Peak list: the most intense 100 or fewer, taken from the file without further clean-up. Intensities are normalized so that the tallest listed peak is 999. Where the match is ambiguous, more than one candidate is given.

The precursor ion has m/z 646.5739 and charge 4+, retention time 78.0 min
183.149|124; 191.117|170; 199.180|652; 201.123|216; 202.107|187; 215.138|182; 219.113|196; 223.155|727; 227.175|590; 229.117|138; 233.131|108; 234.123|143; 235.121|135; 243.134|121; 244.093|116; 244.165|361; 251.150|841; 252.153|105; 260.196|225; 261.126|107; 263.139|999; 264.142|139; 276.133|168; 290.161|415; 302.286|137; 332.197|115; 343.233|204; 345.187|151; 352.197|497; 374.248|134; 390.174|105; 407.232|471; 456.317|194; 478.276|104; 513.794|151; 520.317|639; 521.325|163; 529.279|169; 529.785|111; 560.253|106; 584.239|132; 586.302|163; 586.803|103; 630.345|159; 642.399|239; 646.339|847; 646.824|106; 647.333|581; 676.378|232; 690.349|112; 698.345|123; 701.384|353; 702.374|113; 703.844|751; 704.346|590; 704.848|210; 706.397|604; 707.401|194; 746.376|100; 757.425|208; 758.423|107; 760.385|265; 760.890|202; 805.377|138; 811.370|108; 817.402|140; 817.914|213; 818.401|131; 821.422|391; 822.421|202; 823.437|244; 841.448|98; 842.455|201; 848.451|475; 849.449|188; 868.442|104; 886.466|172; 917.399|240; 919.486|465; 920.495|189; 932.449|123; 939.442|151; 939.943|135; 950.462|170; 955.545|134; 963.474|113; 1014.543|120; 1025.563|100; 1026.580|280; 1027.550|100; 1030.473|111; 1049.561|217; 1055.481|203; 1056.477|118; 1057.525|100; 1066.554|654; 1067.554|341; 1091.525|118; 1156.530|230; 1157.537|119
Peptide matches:
  HITPLGGFPHYGEINEDWLM[Oxidation]LK | 0.98
PTMs: oxidation on M20; Molecular formula: C120H175N29O33S; Theoretical neutral mass: 2582.2628 Da; Cleavages seen: 13 of 21; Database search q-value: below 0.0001; Taxon: Ectocarpus siliculosus; Neutral mass: 2582.266 Da
Annotation: 223.155 a2, 251.150 b2, 252.153 b2 13C, 260.196 y2, 345.187 y5-NH3++, 352.197 b3, 407.232 y3, 456.317 y4-CH4SO, 520.317 y4, 521.325 y4 13C, 529.279 b10++, 529.785 b10++ 13C, 642.399 y5-CH4SO, 676.378 b7, 703.844 b13++, 704.346 b13++ 13C, 704.848 b13++ 13C2, 706.397 y5, 707.401 y5 13C, 757.425 y6-CH4SO, 758.423 y6-CH4SO 13C, 760.385 b14++, 760.890 b14++ 13C, 817.402 b15++, 821.422 y6, 822.421 y6 13C, 823.437 b8, 886.466 y7-CH4SO, 932.449 y7-H2O, 939.442 b17++, 939.943 b17++ 13C, 950.462 y7
Further peaks fit a co-eluting peptide: LLFAFAEASVPK, charge 2, m/z 646.87; its peaks: 227.175 b2, 244.165 y2, 343.233 y3, 630.345 y6, 701.384 y7, 848.451 y8, 919.486 y9, 1049.561 b10, 1066.554 y10

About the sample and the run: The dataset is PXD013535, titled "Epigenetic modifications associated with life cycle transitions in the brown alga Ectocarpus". Taxonomy: Ectocarpus siliculosus. Recorded for this sample: strain: Ec32; material: histones from isolated nuclei; extract: acid-extracted histones, SDS-PAGE gel band, protease digest. Cleaved with trypsin. These are HCD spectra acquired on Q Exactive HF-X.